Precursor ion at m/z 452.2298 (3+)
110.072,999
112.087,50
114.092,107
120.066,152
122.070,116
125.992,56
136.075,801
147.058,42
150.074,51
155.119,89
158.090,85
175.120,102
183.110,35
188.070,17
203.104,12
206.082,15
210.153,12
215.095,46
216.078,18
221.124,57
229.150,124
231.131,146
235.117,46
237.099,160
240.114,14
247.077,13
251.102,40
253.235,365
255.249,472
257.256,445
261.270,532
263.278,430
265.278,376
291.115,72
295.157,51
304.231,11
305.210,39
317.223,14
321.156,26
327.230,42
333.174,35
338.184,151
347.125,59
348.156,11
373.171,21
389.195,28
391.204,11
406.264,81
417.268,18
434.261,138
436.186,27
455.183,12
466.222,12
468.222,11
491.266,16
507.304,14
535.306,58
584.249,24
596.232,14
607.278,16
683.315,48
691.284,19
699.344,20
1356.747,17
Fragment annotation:
175.120 → y1
338.184 → y2
584.249 → y4
683.315 → y5
434.261 → b1
535.306 → b2
158.090 → y1-NH3
321.156 → y2-NH3
436.186 → y3-NH3
406.264 → a1
507.304 → a2
110.072 → Imm-H
112.087 → Imm-R-NH3
136.075 → Imm-Y
Top candidate: (+304.21)-ETHVMDYR
Posterior probability: 98%
Monoisotopic mass: 1353.6672 Da
Precursor error: +0.3 ppm
Explained intensity: 36%
Bond coverage: 6 of 7
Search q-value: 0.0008
Protein's organism: Cricetulus griseus
Precursor neutral mass: 1353.668 Da

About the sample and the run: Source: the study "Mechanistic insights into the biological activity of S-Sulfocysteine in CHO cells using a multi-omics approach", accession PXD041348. Sample source (organism): Cricetulus griseus. Sample details: run type: fraction series; strain: CHO-K1 GS; material: cells; extract: tryptic peptides, high pH reversed-phase fraction; fraction: fraction 3. Cleavage enzyme: trypsin. Spectra were acquired on timsTOF Pro.